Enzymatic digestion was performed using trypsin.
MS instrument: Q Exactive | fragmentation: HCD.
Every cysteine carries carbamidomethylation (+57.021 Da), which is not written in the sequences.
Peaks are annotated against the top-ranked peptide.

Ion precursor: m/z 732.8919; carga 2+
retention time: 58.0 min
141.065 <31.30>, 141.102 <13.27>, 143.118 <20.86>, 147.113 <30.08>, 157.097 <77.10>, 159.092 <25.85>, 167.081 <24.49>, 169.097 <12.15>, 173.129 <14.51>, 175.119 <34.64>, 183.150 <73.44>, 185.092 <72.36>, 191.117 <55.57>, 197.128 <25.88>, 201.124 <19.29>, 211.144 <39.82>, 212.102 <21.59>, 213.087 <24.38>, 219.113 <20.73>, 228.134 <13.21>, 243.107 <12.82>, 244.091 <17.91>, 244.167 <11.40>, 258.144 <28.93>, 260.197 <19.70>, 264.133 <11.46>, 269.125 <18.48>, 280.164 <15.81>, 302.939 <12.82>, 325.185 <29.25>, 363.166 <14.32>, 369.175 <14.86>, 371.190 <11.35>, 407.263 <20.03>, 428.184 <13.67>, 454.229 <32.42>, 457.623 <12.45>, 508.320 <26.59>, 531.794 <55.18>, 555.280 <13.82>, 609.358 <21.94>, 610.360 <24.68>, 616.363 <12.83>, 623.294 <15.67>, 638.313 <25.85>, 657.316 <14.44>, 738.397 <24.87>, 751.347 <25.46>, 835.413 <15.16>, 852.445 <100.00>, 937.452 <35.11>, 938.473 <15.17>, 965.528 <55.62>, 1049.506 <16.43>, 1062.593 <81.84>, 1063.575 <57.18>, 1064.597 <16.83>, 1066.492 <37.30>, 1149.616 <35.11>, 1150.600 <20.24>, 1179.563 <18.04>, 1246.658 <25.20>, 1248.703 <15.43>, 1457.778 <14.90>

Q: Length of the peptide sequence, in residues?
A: A total of 13 residues.

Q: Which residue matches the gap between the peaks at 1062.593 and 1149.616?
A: That is a gap of 87.023, so it matches serine (S) (residue mass 87.032).

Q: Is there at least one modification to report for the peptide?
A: Negative.

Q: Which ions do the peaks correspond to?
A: y7 852.445, y9 1062.593, y8 965.528, a2 191.117, y9 2+ 531.794, y10 1149.616, int(PLNE) 454.229, y1 147.113, int(PLN) 325.185, y4 508.320, int(PSPLNE) 638.313, y11 1246.658, y6 738.397, y5 609.358, b2 219.113, y3 407.263, y2 260.197, y7-NH3 835.413, int(PLNET) 555.280

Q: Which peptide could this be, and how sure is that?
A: FAPSPLNETTFLK (near certain)

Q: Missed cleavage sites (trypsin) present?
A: None were missed.

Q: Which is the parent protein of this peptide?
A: Altered inheritance of mitochondria protein 21 (MMYC01_207690, A0A175VXC8), residues 47 to 59.

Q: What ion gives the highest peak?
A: m/z 852.445 is due to y7, that is, the last 7 residues (NETTFLK), charge 1+.

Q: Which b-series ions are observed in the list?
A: b2.